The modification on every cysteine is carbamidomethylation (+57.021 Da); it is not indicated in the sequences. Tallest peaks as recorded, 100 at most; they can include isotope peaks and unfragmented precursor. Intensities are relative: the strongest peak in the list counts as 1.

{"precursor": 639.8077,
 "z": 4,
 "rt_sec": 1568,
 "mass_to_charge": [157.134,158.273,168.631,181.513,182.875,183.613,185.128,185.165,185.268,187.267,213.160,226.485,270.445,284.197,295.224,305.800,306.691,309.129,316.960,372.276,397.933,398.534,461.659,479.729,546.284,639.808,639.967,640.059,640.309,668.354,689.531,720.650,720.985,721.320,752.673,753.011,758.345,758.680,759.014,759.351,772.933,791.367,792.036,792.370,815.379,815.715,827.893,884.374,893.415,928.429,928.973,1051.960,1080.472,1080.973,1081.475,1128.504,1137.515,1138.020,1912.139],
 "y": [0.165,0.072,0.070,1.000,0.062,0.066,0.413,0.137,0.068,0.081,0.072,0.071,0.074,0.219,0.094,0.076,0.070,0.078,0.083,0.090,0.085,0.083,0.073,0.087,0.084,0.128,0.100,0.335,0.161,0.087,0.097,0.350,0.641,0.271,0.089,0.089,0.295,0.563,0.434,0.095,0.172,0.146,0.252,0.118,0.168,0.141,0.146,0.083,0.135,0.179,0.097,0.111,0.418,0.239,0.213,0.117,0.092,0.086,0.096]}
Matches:
  IAVLGSCAMFDDKWLDKEENSK 60%
Observed mass: 2555.202 Da
Fragment assignments:
y18+++ M+1: 720.985
y19+++ M+1: 758.680
y19+++ M+2: 759.014
y18++: 1080.472
b2: 185.128
y18+++: 720.650
precursor++++ M+1: 640.059
y19+++: 758.345
y18+++ M+2: 721.320
y18++ M+1: 1080.973
b3: 284.197
y18++ M+2: 1081.475
y15++: 928.429
a2: 157.134
precursor++++ M+2: 640.309
y20+++: 791.367
precursor++++: 639.808
y19-NH3++: 1128.504
y17++: 1051.960
y19+++ M+3: 759.351

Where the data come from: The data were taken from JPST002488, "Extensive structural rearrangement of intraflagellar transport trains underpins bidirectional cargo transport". Sample species: Chlamydomonas reinhardtii. Digestion of the proteins employed trypsin. The mass spectrometer used for acquisition was Orbitrap Eclipse.